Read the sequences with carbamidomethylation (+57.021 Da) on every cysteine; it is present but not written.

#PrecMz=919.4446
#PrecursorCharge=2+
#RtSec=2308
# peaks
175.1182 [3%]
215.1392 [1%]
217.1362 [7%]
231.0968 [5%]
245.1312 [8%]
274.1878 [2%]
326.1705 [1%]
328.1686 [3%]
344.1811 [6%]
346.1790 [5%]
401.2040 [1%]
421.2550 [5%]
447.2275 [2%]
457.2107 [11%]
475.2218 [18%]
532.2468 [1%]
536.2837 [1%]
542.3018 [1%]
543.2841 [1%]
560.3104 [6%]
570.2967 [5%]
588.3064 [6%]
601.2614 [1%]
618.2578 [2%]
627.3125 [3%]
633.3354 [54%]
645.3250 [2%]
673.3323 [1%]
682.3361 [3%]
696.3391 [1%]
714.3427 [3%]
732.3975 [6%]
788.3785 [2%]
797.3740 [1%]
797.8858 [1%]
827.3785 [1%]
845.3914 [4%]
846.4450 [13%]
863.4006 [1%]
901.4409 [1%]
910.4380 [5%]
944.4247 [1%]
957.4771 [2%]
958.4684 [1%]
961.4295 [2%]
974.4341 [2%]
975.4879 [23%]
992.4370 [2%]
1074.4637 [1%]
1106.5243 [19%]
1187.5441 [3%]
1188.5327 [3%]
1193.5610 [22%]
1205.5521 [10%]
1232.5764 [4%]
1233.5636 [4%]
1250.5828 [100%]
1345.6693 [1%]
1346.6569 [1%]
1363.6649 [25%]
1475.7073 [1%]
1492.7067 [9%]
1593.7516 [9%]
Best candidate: MLTEIGSMENVPDFVR
Confidence: 99%
Also possible: nothing close
Monoisotopic mass: 1836.8750 Da
Precursor mass error: -0.2 ppm
Matched intensity: 96%
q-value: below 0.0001
From protein: Citrate synthase (aarA, A0A0D8FWD8)
Location: 273-288
Measured neutral mass: 1836.875 Da
Order not shown by the fragments: M1-L2
Matched peaks: 1250.58 (y11), 633.34 (y5), 1363.66 (y12), 975.49 (y8), 1193.56 (y10), 1106.52 (y9), 475.22 (b4), 846.45 (y7), 457.21 (b4-H2O), 1205.55 (b11), 1593.75 (y14), 1492.71 (y13), 245.13 (b2), 217.14 (a2), 732.40 (y6), 588.31 (b5), 560.31 (a5), 344.18 (LTE internal), 570.30 (b5-H2O), 910.44 (p-H2O++), 346.18 (b3), 421.26 (y3), 231.10 (TE internal), 1232.58 (y11-H2O), 1233.56 (y11-NH3), 845.39 (b8-H2O), 714.34 (b7-H2O), 328.17 (b3-H2O), 1187.54 (b11-H2O), 1188.53 (b11-NH3), 175.12 (y1), 682.34 (y12++), 627.31 (b6-H2O), 447.23 (a4), 788.38 (y14-H2O++), 645.33 (b6), 992.44 (b9), 274.19 (y2), 957.48 (y8-H2O), 974.43 (b9-H2O), 797.37 (y14++), 536.28 (y4), 215.14 (LT internal), 863.40 (b8), 673.33 (y12-H2O++), 401.20 (TEIG internal), 958.47 (y8-NH3), 326.17 (LTE-H2O internal)

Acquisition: The sample was taken from Ferrimicrobium acidiphilum DSM 19497. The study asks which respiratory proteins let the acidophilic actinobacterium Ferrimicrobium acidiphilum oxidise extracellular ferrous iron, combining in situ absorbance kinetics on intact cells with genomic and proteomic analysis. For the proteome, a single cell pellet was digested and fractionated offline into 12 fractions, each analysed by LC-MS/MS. Sample details: strain: DSM 19497; material: cells. Protease used: trypsin. Measured on Orbitrap Fusion (HCD).